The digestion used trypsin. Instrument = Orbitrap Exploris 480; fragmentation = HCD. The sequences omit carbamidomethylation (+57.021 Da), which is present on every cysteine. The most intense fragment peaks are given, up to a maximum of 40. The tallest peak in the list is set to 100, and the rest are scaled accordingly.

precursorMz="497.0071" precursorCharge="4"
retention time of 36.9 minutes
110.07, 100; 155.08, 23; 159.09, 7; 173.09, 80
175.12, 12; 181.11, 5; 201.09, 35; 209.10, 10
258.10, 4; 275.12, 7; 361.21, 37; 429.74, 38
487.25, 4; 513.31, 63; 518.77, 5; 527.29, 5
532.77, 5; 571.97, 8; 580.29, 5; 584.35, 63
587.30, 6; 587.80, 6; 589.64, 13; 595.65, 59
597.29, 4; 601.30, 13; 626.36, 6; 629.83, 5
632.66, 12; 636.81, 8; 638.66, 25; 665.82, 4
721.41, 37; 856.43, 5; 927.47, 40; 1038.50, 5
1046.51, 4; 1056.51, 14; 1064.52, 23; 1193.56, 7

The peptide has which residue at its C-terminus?
That is arginine (R).

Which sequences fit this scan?
AEAGRIEVWDHHAPQLR (confident, 99%)

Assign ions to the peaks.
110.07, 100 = imm H; 155.08, 23 = none; 159.09, 7 = imm W; 173.09, 80 = a(2)
175.12, 12 = y(1); 181.11, 5 = internal HA-CO; 201.09, 35 = b(2); 209.10, 10 = internal HA
258.10, 4 = none; 275.12, 7 = internal HH; 361.21, 37 = y(6)++; 429.74, 38 = y(7)++
487.25, 4 = y(8)++; 513.31, 63 = y(4); 518.77, 5 = none; 527.29, 5 = none
532.77, 5 = none; 571.97, 8 = y(14)+++; 580.29, 5 = y(9)++; 584.35, 63 = y(5)
587.30, 6 = none; 587.80, 6 = none; 589.64, 13 = none; 595.65, 59 = y(15)+++
597.29, 4 = none; 601.30, 13 = none; 626.36, 6 = none; 629.83, 5 = y(10)++
632.66, 12 = none; 636.81, 8 = none; 638.66, 25 = y(16)+++; 665.82, 4 = none
721.41, 37 = y(6); 856.43, 5 = none; 927.47, 40 = none; 1038.50, 5 = none
1046.51, 4 = none; 1056.51, 14 = none; 1064.52, 23 = none; 1193.56, 7 = none